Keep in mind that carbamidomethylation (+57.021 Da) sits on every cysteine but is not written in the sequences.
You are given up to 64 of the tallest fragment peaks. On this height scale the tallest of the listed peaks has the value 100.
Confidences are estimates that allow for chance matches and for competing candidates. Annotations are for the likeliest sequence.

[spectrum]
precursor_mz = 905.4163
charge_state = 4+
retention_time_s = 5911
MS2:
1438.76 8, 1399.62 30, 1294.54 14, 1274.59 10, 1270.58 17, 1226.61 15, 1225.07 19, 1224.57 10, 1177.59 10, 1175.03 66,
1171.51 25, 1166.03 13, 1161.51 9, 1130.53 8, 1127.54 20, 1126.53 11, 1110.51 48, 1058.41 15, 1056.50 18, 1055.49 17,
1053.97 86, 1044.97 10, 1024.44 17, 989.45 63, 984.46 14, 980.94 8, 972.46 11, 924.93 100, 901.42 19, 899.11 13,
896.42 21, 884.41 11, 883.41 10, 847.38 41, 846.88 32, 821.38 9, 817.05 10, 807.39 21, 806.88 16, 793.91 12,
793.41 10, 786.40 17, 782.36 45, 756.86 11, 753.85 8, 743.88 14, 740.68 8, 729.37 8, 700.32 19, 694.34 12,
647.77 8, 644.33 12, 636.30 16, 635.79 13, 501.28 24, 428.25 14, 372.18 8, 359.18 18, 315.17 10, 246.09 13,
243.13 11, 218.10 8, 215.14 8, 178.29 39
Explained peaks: y16 2+ 924.93 | y18 2+ 1053.97 | y20 2+ 1175.03 | y17 2+ 989.45 | y19 2+ 1110.51 | y13 2+ 782.36 | b8-NH3 847.38 | y14 2+ 846.88 | b12 1399.62 | b10 1171.51 | b7 807.39 | y15 2+ 896.42 | y21 2+ 13C 1225.07 | b11 1270.58 | b9 1024.44 | y8 1058.41 | y10 1294.54 | b4 428.25 | y20-H2O 2+ 1166.03 | b6 644.33 | internal EI 243.13 | y21 2+ 1224.57 | b3 315.17 | y18-H2O 2+ 1044.97 | y10 2+ 647.77 | internal LT 215.14 | internal EIE 372.18 | y12 2+ 753.85 | y19 3+ 740.68 | y17-NH3 2+ 980.94
Best match: VTNLTDYGCFVEIEEGVEGLVHVSEM(ox)DW(diox)TNK
Assignment confidence: 0.80
Measured neutral mass: 3617.636 Da

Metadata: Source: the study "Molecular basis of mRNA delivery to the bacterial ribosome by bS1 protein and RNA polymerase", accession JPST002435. Derived from Escherichia coli. Conditions of this sample: fraction: peptide SEC fraction 7. Enzyme: trypsin. The instrument in this experiment was Orbitrap Fusion Lumos; ions were fragmented by HCD.